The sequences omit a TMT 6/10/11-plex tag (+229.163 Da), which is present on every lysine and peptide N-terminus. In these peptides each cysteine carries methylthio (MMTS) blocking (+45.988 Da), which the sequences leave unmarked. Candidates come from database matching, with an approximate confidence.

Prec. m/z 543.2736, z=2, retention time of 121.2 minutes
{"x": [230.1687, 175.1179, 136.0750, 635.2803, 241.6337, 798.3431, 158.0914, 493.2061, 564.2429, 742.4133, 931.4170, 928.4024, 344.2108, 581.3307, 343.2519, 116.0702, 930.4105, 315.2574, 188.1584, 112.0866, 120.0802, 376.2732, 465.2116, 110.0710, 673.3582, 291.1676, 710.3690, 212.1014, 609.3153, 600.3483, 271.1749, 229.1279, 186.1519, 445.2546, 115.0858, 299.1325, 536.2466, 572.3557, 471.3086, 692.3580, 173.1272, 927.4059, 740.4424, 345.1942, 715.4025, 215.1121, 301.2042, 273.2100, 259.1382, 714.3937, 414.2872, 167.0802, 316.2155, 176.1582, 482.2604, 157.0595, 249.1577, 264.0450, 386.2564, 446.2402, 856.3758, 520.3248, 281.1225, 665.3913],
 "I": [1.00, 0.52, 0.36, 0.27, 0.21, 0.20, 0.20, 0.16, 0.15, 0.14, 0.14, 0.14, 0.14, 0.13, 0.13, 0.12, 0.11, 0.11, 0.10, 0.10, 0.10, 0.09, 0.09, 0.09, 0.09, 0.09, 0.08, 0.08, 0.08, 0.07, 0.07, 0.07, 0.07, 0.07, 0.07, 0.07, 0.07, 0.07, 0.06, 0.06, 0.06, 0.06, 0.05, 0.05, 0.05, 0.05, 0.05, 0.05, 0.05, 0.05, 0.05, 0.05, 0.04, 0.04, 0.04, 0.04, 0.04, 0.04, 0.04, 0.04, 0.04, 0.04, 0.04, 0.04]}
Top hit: NCAAYLR
Estimated confidence: very high
Runners-up: none
PTMs: only the fixed ones
Monoisotopic mass: 1084.5361 Da
Precursor error: -3.1 ppm
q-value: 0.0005
Observed mass: 1084.533 Da
Annotation: R-NH3 immonium (112.0866), Y immonium (136.0750), y1-NH3 (158.0914), y1 (175.1179), cleaved tag (230.1687), y2-NH3 (271.1749), a1 (316.2155), b1 (344.2108), a2 (465.2116), b2 (493.2061), a3 (536.2466), b3 (564.2429), b4 (635.2803), b5 (798.3431)

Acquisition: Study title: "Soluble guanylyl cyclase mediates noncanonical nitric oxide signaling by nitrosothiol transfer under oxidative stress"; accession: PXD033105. The study covers Mus musculus and Rattus norvegicus. The digesting enzyme was trypsin. What were the spectra measured on? Q Exactive HF.